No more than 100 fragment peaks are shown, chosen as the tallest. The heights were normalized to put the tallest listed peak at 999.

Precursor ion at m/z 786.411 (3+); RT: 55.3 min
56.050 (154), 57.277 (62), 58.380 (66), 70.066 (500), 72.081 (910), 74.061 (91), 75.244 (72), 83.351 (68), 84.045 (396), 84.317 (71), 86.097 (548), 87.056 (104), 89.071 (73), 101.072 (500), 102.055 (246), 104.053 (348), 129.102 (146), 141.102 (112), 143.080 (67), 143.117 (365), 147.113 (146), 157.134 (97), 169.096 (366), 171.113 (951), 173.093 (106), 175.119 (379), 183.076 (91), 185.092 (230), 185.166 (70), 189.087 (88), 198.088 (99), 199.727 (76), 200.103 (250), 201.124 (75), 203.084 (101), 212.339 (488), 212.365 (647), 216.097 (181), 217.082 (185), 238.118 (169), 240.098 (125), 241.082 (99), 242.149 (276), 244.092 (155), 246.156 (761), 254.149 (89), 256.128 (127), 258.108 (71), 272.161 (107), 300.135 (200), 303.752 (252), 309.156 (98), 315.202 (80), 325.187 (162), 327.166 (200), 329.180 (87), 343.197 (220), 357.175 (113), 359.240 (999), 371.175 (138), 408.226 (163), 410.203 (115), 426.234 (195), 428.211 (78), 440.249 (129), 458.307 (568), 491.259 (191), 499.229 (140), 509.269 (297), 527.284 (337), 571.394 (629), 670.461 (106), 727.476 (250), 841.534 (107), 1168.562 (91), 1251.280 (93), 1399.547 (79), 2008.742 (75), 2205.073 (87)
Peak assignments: 175.119 = y(1), 246.156 = y(2), 359.240 = y(3), 458.307 = y(4), 571.394 = y(5), 670.461 = y(6), 727.476 = y(7), 841.534 = y(8), 171.113 = b(2), 242.149 = b(3), 343.197 = b(4), 325.187 = b(4)-H2O, 426.234 = b(5)-H2O, 527.284 = b(6)-H2O, 143.117 = a(2), 315.202 = a(4), 141.102 = PA-CO internal, 143.080 = AA internal, 169.096 = PA internal, 173.093 = AT internal, 189.087 = SE-CO internal, 198.088 = QS-H2O internal, 200.103 = AQ internal, 203.084 = AM internal, 216.097 = QS internal, 217.082 = SE internal, 240.098 = EQ-H2O internal, 258.108 = EQ internal, 300.135 = PAM internal, 371.175 = PAMA internal, 70.066 = Imm-P, 72.081 = Imm-V, 74.061 = Imm-T, 84.045 = Imm-E-H2O, 86.097 = Imm-L/I, 87.056 = Imm-N, 101.072 = Imm-Q, 102.055 = Imm-E, 104.053 = Imm-M
Top candidate: VAATTTPAMAQSEEQNGVLVIAR, 0.99
Modifications: none; Elemental formula: C99H169N29O35S; Monoisotopic mass: 2356.2057 Da; Share of listed intensity explained: 68%; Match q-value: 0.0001; Source protein: Exopolysaccharide export protein/domain GumC/Wzc1 (GumC) (R53137_KAKDMLNK_00104, A0ABN9YNG7); Order not fixed by the main ion series: V1-A2, T5-Q15

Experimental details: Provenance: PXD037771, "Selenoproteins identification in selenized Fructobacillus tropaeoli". The sample originates from Fructobacillus tropaeoli. Conditions of this sample: strain: CRL 2034; material: cell-free extract; medium: MRSf; time: 24 h growth; extract: size-exclusion chromatography selenium peak fraction, trypsin digest. Digestion of the proteins employed trypsin. Setup: Q Exactive HF, HCD.